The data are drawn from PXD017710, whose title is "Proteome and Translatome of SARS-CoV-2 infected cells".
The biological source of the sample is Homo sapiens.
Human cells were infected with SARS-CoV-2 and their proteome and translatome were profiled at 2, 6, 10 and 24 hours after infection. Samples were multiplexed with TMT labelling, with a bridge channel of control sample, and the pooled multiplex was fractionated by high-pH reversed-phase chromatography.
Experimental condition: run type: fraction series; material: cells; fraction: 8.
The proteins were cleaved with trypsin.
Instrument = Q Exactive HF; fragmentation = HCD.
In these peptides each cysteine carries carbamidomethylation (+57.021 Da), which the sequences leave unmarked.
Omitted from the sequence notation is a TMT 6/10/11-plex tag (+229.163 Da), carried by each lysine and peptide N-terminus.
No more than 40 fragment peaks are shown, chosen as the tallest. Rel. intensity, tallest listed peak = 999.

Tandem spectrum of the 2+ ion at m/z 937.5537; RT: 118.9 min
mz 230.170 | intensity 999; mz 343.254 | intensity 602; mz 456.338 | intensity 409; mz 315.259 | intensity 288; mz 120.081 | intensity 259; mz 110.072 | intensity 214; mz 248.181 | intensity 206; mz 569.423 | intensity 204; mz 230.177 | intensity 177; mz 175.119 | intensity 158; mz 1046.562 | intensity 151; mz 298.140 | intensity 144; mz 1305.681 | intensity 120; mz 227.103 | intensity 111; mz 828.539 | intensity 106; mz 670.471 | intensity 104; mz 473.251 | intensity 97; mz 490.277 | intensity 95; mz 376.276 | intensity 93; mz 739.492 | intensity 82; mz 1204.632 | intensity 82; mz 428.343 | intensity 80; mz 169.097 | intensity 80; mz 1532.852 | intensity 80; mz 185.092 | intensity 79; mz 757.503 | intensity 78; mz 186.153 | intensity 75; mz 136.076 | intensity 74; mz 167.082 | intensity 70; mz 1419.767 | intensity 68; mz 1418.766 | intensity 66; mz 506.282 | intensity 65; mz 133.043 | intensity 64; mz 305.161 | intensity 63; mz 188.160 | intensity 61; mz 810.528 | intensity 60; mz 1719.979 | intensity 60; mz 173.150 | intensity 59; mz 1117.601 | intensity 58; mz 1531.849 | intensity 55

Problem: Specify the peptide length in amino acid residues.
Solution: A total of 16 residues.

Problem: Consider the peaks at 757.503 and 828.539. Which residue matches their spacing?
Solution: A gap of 71.036 fits alanine (A), residue mass 71.037.

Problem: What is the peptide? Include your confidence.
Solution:
#1 LLLTSAPSLATSPAFR (confidence 99%)

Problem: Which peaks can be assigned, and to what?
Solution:
imm(F): 120.08
internal PS-H2O: 167.08
internal AP: 169.10
y1+: 175.12
internal PS: 185.09
cleaved tag: 230.17
y2-NH3+: 305.16
a1+: 315.26
b1+: 343.25
a2+: 428.34
b2+: 456.34
y4-NH3+: 473.25
y4+: 490.28
b3+: 569.42
b4+: 670.47
b5-H2O+: 739.49
b5+: 757.50
b6-H2O+: 810.53
b6+: 828.54
y10+: 1046.56
y11+: 1117.60
y12+: 1204.63
y13+: 1305.68
y14+: 1418.77
y14+ isotope: 1419.77
y15+: 1531.85
y15+ isotope: 1532.85

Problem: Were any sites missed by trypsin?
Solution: Zero missed sites.